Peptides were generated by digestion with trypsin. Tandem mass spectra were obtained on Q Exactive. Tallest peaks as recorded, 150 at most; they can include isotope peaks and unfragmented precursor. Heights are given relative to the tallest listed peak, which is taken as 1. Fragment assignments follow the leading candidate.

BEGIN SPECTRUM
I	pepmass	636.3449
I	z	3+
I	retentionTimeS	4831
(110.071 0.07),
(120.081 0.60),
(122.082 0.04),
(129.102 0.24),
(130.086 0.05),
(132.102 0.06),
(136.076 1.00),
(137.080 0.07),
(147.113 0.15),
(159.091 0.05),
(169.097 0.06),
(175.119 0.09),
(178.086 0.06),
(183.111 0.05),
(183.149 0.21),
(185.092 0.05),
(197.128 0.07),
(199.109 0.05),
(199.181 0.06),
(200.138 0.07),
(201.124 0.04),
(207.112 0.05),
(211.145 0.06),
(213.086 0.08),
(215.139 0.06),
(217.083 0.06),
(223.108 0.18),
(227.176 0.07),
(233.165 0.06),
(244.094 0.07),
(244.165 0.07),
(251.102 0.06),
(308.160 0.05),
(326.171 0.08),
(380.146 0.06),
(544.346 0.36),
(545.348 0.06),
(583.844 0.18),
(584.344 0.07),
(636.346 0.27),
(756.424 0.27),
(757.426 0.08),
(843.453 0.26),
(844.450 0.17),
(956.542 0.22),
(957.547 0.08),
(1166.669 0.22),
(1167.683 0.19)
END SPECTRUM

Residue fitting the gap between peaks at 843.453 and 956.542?
Difference 113.089, in line with leucine or isoleucine (L/I) (residue mass 113.084).

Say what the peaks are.
immonium F (120.081) | y1-H2O (129.102) | y1-NH3 (130.086) | immonium Y (136.076) | immonium Y+i (137.080) | y1 (147.113) | internal-PA (169.097) | internal-LS-H2O (183.111) | internal-PI-CO (183.149) | internal-SP (185.092) | internal-IT-H2O (197.128) | internal-IL-CO (199.181) | internal-LS (201.124) | internal-PI (211.145) | internal-PD (213.086) | internal-IT (215.139) | internal-SE (217.083) | a2 (223.108) | internal-IL (227.176) | b2 (251.102) | b3 (380.146) | y5 (544.346) | y5+i (545.348) | y11^2 (583.844) | y11^2+i (584.344) | precursor^3 (636.346) | y7 (756.424) | y7+i (757.426) | y8 (843.453) | y8+i (844.450) | y9 (956.542) | y9+i (957.547) | y11 (1166.669) | y11+i (1167.683)

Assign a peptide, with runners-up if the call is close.
YSEITFPILSPDPATKK
ID confidence: 99%

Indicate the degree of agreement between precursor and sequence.
By calculation the m/z is 636.3435, which means an error of +2.1 ppm.

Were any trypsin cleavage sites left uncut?
Cleavage did not occur after K16; the total is 1.

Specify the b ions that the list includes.
b2 and b3.

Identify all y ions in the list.
y1, y5, y7, y8, y9 and y11.